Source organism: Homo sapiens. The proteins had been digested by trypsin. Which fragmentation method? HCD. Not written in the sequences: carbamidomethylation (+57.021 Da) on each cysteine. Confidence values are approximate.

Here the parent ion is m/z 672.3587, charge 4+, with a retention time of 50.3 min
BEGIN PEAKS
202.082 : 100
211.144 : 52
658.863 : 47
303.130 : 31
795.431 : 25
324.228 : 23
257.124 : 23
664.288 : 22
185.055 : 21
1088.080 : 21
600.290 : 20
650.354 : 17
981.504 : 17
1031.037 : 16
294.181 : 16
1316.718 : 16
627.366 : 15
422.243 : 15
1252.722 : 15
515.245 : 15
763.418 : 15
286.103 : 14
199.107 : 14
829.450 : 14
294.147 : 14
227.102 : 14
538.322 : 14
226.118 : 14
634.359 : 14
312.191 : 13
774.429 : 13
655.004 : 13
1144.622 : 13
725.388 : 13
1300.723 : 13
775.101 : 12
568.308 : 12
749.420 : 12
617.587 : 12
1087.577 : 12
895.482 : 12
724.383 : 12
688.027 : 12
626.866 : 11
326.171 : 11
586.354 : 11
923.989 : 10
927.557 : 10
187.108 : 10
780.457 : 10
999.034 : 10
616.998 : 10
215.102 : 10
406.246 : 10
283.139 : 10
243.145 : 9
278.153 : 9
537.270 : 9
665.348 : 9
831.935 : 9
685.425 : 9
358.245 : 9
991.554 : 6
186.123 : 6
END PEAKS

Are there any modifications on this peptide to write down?
Yes (oxidation on M23).

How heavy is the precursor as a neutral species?
Result 2685.406 Da; calc: (m/z − 1.00728) × 4.

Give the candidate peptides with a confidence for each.
SNTPILVDGKDVMPEVNKVLDKM[Oxidation]K (0.99)

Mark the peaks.
y2 = 294.147, y3 = 422.243, y4 = 537.270, y5 = 650.354, y6 = 749.420, y8 = 991.554, y11 = 1316.718, y11++ = 658.863, y12++ = 724.383, y15++ = 895.482, y16++ = 923.989, y17++ = 981.504, y18++ = 1031.037, y19++ = 1087.577, y19+++ = 725.388, y21+++ = 795.431, b2 = 202.082, b3 = 303.130, y3-CH4SO = 358.245, y5-CH4SO = 586.354, y6-CH4SO = 685.425, y8-CH4SO = 927.557, y11-CH4SO = 1252.722, y11-CH4SO++ = 626.866, y18-CH4SO++ = 999.034, b2-NH3 = 185.055, b3-NH3 = 286.103, int. GK = 186.123, int. VD-CO = 187.108, int. TP = 199.107, int. PI = 211.144, int. VD = 215.102, int. PE = 227.102, int. NK = 243.145, int. TPI-H2O = 294.181, int. TPI = 312.191, int. PIL = 324.228, int. PEV = 326.171, int. PILVD = 538.322, int. PEVNK = 568.308, y11-CH4SO++ isotope = 627.366, y19++ isotope = 1088.080

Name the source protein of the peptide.
Glucose-6-phosphate isomerase (GPI, P06744), residues 107 to 130.

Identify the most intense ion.
The peak at m/z 202.082 is assigned to b2, which represents the first 2 residues (SN), charge 1+.

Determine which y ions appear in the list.
y2, y3, y4, y5, y6, y8, y11, y12, y15, y16, y17, y18, y19 and y21.

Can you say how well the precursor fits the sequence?
We calculate m/z 672.3593, so the error is -0.9 ppm.